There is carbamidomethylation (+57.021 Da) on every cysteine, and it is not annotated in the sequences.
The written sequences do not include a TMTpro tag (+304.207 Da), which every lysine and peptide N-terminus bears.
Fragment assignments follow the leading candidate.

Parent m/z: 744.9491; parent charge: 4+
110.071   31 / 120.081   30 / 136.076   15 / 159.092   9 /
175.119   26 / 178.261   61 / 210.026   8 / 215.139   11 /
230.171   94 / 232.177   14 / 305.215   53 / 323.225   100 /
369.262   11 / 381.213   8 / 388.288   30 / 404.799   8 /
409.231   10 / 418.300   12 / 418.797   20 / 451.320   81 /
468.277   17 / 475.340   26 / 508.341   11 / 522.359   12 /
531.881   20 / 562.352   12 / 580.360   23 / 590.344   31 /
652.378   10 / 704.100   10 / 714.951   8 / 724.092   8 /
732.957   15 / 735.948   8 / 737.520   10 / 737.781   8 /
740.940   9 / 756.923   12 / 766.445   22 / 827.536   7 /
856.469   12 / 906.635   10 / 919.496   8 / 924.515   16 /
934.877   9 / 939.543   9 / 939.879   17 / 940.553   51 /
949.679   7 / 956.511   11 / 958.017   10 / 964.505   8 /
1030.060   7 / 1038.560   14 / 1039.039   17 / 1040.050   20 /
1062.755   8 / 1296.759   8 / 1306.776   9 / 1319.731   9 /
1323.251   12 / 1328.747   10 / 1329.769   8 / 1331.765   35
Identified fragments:
451.320  y1+
305.215  cleaved tag
475.340  b3++
580.360  y2+
766.445  y3+
531.881  b4++
418.797  b2++
924.515  y5+
1038.560  y6+
562.352  y2-H2O+
856.469  y9-NH3++
369.262  b1++
737.520  b1+
704.100  b10+++
958.017  y10++
159.092  imm(W)
737.781  b11+++
1062.755  b4+
949.679  b3+
First choice: KVIIWKEENGTWEK
Estimated confidence: high, 99%
Could also be: n/a
Modified residues: only the fixed ones; Monoisotopic mass: 2975.7591 Da; Precursor mass error: +2.8 ppm; Backbone bonds with an ion: 10 of 13; Source protein: Protein SEC13 homolog (Sec13, Q9D1M0); Organism: Mus musculus; Measured neutral mass: 2975.767 Da; Residues whose order the peaks leave open: W5-E8

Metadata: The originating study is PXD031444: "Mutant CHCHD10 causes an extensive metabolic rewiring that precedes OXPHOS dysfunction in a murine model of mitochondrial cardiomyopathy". The specimen is from Mus musculus. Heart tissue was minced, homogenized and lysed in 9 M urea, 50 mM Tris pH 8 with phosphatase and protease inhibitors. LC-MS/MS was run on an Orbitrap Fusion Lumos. The sample was digested using trypsin. Mass spectrometer Orbitrap Fusion Lumos, fragmentation HCD.